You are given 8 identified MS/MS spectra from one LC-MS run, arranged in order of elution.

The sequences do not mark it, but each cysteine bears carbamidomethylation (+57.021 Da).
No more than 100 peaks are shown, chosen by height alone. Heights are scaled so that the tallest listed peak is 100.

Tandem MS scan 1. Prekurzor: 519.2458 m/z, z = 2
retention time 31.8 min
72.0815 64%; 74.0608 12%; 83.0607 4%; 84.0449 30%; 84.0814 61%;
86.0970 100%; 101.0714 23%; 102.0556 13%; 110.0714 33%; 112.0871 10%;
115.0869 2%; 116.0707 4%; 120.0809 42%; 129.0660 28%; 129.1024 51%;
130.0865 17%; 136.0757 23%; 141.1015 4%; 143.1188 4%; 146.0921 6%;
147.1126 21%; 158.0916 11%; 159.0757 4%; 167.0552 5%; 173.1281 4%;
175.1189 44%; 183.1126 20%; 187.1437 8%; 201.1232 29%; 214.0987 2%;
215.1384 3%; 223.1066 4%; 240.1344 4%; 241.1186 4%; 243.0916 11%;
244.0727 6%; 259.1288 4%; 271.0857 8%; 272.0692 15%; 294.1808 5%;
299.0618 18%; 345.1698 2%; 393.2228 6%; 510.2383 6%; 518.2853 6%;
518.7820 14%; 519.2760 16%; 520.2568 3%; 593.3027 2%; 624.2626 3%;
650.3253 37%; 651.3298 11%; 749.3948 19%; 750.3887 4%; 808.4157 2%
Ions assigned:
mz,ion
175.1189,y1+
393.2228,y3+
593.3027,y5+
650.3253,y6+
749.3948,y7+
158.0916,y1-NH3+
271.0857,b2-H2O+
272.0692,b2-NH3+
101.0714,a1+
510.2383,parent-H2O++
72.0815,immonium V
84.0449,immonium E-H2O
102.0556,immonium E
112.0871,immonium R-NH3
120.0809,immonium F
651.3298,y6+ iso1
Shortlist:
- QCVGAEFAR (confidence 99%)

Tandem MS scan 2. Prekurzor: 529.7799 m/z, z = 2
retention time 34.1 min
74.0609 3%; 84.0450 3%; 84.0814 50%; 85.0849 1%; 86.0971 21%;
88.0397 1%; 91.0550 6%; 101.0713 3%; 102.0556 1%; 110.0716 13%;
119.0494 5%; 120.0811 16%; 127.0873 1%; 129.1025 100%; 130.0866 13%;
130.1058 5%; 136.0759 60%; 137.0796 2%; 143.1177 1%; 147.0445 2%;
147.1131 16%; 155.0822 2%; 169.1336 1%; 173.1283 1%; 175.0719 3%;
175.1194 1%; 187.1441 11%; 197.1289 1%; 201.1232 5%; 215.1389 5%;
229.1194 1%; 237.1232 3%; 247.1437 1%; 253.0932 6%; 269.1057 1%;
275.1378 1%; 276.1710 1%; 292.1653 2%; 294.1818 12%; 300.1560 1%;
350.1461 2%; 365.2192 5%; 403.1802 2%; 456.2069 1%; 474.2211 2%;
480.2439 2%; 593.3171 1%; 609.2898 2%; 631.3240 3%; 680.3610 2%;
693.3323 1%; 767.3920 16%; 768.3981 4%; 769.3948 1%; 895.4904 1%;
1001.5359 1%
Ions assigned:
mz,ion
147.1131,y1+
294.1818,y2+
365.2192,y3+
480.2439,y4+
680.3610,y6+
767.3920,y7+
895.4904,y8+
292.1653,b2+
129.1025,y1-H2O+
130.0866,y1-NH3+
276.1710,y2-H2O+
275.1378,b2-NH3+
173.1283,internal-SL-CO
175.0719,internal-SS
201.1232,internal-SL
229.1194,internal-LD
300.1560,internal-LDA
403.1802,internal-SSLD
84.0814,immonium K-NH3
86.0971,immonium L/I
88.0397,immonium D
120.0811,immonium F
136.0759,immonium Y
85.0849,immonium K-NH3 iso1
130.1058,y1-H2O+ iso1
137.0796,immonium Y iso1
768.3981,y7+ iso1
769.3948,y7+ iso2
Shortlist:
- YKSSLDAFK (confidence 99%)

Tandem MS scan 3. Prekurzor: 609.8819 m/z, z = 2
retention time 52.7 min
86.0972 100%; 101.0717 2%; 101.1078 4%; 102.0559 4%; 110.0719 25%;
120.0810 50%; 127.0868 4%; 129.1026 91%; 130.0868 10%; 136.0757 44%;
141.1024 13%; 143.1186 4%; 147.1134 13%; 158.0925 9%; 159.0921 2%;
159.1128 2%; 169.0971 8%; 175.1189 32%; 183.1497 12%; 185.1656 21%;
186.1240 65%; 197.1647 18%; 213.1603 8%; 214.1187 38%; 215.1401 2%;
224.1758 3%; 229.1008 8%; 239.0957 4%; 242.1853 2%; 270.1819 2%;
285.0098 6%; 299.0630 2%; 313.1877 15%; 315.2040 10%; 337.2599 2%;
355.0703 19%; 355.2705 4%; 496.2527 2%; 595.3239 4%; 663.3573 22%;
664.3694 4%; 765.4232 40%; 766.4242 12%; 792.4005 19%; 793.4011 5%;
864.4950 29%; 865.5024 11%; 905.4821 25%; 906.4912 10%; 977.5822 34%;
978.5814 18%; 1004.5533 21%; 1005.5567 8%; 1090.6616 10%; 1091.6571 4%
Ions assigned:
mz,ion
175.1189,y1+
496.2527,y4+
595.3239,y5+
765.4232,y7+
864.4950,y8+
977.5822,y9+
1090.6616,y10+
242.1853,b2+
355.2705,b3+
158.0925,y1-NH3+
224.1758,b2-H2O+
337.2599,b3-H2O+
101.1078,a1+
270.1819,internal-LVG
86.0972,immonium L/I
136.0757,immonium Y
766.4242,y7+ iso1
865.5024,y8+ iso1
978.5814,y9+ iso1
1091.6571,y10+ iso1
Shortlist:
- KLLVGLVSAYR (confidence 99%)

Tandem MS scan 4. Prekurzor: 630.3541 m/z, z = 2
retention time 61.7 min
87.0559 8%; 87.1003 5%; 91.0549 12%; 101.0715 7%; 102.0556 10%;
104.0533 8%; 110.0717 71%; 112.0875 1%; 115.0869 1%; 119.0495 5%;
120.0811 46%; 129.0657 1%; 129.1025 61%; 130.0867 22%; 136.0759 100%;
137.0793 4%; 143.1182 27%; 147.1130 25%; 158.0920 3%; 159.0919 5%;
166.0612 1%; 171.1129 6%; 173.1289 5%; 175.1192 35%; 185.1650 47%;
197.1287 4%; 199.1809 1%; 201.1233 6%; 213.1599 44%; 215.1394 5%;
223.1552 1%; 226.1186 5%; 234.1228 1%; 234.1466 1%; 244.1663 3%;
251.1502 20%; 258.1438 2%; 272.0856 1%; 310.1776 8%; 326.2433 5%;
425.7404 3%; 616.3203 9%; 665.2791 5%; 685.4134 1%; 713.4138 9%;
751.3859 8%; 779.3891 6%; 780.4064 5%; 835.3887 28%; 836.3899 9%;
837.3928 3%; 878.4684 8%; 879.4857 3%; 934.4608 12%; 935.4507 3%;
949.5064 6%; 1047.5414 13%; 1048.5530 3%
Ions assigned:
mz,ion
175.1192,y1+
665.2791,y5+
835.3887,y7+
934.4608,y8+
1047.5414,y9+
213.1599,b2+
326.2433,b3+
158.0920,y1-NH3+
185.1650,a2+
101.0715,immonium Q
104.0533,immonium M
112.0875,immonium R-NH3
836.3899,y7+ iso1
837.3928,y7+ iso2
1048.5530,y9+ iso1
Shortlist:
- IVLVGLMCAQR (confidence 99%)

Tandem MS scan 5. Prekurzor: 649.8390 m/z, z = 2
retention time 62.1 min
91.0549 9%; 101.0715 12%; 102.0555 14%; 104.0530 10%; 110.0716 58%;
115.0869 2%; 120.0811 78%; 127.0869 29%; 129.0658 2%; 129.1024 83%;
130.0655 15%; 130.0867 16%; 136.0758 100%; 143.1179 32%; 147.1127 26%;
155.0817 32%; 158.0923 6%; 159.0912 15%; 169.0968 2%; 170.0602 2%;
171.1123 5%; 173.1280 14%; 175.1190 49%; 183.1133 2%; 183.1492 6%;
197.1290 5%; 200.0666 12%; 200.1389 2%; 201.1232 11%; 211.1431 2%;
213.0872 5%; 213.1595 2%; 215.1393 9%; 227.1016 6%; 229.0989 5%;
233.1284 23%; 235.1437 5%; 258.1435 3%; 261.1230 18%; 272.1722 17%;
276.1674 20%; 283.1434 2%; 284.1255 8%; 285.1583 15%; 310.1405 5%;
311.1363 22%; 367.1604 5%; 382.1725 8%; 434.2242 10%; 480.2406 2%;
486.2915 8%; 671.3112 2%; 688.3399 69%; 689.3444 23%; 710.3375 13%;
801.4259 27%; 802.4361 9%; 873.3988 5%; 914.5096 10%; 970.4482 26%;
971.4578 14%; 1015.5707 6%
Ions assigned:
mz,ion
175.1190,y1+
276.1674,y2+
688.3399,y5+
801.4259,y6+
914.5096,y7+
155.0817,b2+
284.1255,b3+
158.0923,y1-NH3+
671.3112,y5-NH3+
367.1604,b4-H2O+
480.2406,b5-H2O+
127.0869,a2+
102.0555,immonium E
159.0912,immonium W
689.3444,y5+ iso1
802.4361,y6+ iso1
Shortlist:
- GPETLIPWETR (confidence 99%)

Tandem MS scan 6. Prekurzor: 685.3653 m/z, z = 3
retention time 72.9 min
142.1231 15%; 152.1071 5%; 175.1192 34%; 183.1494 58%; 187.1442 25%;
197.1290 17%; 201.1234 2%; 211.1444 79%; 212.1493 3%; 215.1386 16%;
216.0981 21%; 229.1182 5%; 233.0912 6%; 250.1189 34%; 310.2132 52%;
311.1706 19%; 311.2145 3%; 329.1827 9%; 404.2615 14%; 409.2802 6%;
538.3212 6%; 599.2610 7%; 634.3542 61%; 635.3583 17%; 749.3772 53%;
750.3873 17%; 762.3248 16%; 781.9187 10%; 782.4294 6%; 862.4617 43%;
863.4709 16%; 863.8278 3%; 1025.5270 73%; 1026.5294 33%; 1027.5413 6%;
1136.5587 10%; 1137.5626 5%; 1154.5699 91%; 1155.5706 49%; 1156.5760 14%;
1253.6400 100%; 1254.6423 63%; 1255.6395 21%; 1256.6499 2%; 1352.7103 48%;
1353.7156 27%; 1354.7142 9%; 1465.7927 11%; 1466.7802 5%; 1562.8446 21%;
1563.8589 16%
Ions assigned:
mz,ion
175.1192,y1+
404.2615,y3+
634.3542,y5+
749.3772,y6+
862.4617,y7+
1025.5270,y8+
1154.5699,y9+
1253.6400,y10+
1352.7103,y11+
1465.7927,y12+
1562.8446,y13+
781.9187,y13++
215.1386,b2+
329.1827,b3+
1136.5587,y9-H2O+
197.1290,b2-H2O+
311.1706,b3-H2O+
187.1442,a2+
1027.5413,parent++
183.1494,internal-PL-CO
201.1234,internal-VE-CO
211.1444,internal-PL
216.0981,internal-TN
229.1182,internal-VE
310.2132,internal-PLV
409.2802,internal-PLVV
538.3212,internal-PLVVE
212.1493,internal-PL iso1
311.2145,internal-PLV iso1
635.3583,y5+ iso1
750.3873,y6+ iso1
863.4709,y7+ iso1
1026.5294,y8+ iso1
1137.5626,y9-H2O+ iso1
1155.5706,y9+ iso1
1156.5760,y9+ iso2
1254.6423,y10+ iso1
1255.6395,y10+ iso2
1256.6499,y10+ iso3
1353.7156,y11+ iso1
1354.7142,y11+ iso2
1563.8589,y13+ iso1
Shortlist:
- LTNYPLVVEYLDTETKR (confidence 99%)

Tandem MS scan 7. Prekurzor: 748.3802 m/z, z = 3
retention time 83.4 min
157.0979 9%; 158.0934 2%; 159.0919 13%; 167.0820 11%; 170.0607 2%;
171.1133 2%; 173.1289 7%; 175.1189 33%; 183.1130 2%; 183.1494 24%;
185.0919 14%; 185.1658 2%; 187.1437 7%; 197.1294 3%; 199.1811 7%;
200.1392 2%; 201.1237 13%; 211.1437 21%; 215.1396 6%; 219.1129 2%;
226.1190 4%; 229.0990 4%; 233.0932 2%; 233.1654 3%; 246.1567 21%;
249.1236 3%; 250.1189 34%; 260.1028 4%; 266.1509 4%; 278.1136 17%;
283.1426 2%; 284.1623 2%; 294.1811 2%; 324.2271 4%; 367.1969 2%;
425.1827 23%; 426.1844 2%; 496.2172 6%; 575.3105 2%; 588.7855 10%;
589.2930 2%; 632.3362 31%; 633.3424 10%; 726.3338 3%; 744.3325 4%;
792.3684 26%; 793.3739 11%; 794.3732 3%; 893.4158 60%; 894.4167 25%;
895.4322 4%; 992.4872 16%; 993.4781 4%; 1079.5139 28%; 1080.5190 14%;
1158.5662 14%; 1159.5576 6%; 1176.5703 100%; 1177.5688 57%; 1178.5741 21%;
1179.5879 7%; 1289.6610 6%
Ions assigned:
mz,ion
175.1189,y1+
246.1567,y2+
575.3105,y5+
632.3362,y6+
792.3684,y7+
893.4158,y8+
992.4872,y9+
1079.5139,y10+
1176.5703,y11+
588.7855,y11++
1289.6610,y12+
278.1136,b2+
425.1827,b3+
496.2172,b4+
744.3325,b6+
158.0934,y1-NH3+
1158.5662,y11-H2O+
260.1028,b2-H2O+
726.3338,b6-H2O+
250.1189,a2+
157.0979,internal-PS-CO
167.0820,internal-PS-H2O
173.1289,internal-VT-CO
183.1130,internal-VT-H2O
183.1494,internal-PL-CO
185.0919,internal-PS
201.1237,internal-VT
211.1437,internal-PL
219.1129,internal-FA
249.1236,internal-FT
266.1509,internal-PSV-H2O
284.1623,internal-PSV
324.2271,internal-PLL
426.1844,b3+ iso1
633.3424,y6+ iso1
793.3739,y7+ iso1
794.3732,y7+ iso2
894.4167,y8+ iso1
1080.5190,y10+ iso1
1177.5688,y11+ iso1
1178.5741,y11+ iso2
Shortlist:
- NYFAFTPLLPSVTCGTVEAR (confidence 99%)

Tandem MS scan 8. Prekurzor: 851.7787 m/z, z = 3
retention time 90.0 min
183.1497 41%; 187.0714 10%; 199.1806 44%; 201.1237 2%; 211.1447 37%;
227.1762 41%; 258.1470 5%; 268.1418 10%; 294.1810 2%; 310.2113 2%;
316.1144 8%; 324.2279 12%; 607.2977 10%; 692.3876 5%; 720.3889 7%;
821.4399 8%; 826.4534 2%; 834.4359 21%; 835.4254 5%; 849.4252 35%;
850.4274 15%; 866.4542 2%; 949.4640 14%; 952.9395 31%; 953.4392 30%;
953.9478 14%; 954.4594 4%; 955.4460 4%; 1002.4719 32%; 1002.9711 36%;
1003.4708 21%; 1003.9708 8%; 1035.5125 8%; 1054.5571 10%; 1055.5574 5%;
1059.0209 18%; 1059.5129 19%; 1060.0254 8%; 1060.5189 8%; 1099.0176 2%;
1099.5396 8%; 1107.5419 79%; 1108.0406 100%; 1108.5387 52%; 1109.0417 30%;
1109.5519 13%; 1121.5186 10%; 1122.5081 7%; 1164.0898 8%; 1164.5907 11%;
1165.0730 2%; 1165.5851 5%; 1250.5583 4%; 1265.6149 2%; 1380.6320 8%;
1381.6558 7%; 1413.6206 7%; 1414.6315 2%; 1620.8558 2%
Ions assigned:
mz,ion
834.4359,y7+
949.4640,y8+
1121.5186,y10+
1250.5583,y11+
1413.6206,y12+
952.9395,y16++
1002.4719,y17++
1059.0209,y18++
1107.5419,y19++
1164.0898,y20++
227.1762,b2+
199.1806,a2+
183.1497,internal-LP-CO
187.0714,internal-EG
211.1447,internal-LP
310.2113,internal-PLV
324.2279,internal-LLP
953.4392,y16++ iso1
953.9478,y16++ iso2
1002.9711,y17++ iso1
1003.4708,y17++ iso2
1003.9708,y17++ iso3
1108.0406,y19++ iso1
1108.5387,y19++ iso2
1109.0417,y19++ iso3
1164.5907,y20++ iso1
1414.6315,y12+ iso1
Shortlist:
- LLLPLVSTFRYEGDDVNMMLAR (confidence 90%)

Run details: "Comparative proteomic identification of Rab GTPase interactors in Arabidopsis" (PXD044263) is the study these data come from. Organism: Arabidopsis thaliana. Recorded for this sample: strain: Col-0; material: roots; treatment: naphthyl acetic acid; dose: 5 µM; time: 3 days after treatment (17 days growth); medium: 0.3x Murashige and Skoog, 1% sucrose, liquid; extract: anti-GFP co-immunoprecipitation of crosslinked microsomes. Enzymatic digestion was performed using trypsin. These spectra were measured on Q Exactive.